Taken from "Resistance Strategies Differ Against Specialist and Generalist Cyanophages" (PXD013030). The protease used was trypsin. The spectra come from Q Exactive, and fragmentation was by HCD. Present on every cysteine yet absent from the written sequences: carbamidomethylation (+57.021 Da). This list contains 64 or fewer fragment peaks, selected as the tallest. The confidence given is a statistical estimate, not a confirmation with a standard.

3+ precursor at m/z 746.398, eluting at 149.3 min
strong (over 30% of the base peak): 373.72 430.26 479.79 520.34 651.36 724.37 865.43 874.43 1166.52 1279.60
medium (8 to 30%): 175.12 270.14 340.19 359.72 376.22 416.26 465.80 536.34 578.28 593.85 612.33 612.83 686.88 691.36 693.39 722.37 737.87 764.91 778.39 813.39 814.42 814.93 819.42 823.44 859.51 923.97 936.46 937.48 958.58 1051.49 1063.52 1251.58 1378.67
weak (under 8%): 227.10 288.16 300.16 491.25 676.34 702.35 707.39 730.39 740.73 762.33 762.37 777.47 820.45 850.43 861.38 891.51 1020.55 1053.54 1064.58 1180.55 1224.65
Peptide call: RLLHPELVIDDASSLSDTQK (0.99)
Molecular formula: C96H161N27O34
Calculated mass: 2236.1699 Da
Measured neutral mass: 2236.172 Da
Peptide ends: one end was not made by the enzyme
What each peak is:
* 430.26 = b7(2+)
* 479.79 = b8(2+)
* 520.34 = b4
* 373.72 = b6(2+)
* 1166.52 = y11
* 1279.60 = y12
* 651.36 = b11(2+)
* 865.43 = y8
* 1051.49 = y10
* 936.46 = y9
* 593.85 = b10(2+)
* 958.58 = b8
* 578.28 = y5
* 686.88 = b12(2+)
* 270.14 = SSL-H2O internal
* 536.34 = b9(2+)
* 340.19 = PEL internal
* 1378.67 = y13
* 691.36 = y6
* 737.87 = y14-NH3(2+)
* 859.51 = b7
* 376.22 = y3
* 764.91 = b14-H2O(2+)
* 491.25 = y4
* 740.73 = precursor-NH3(3+)
* 730.39 = b13(2+)
* 227.10 = PE internal
* 288.16 = SSL internal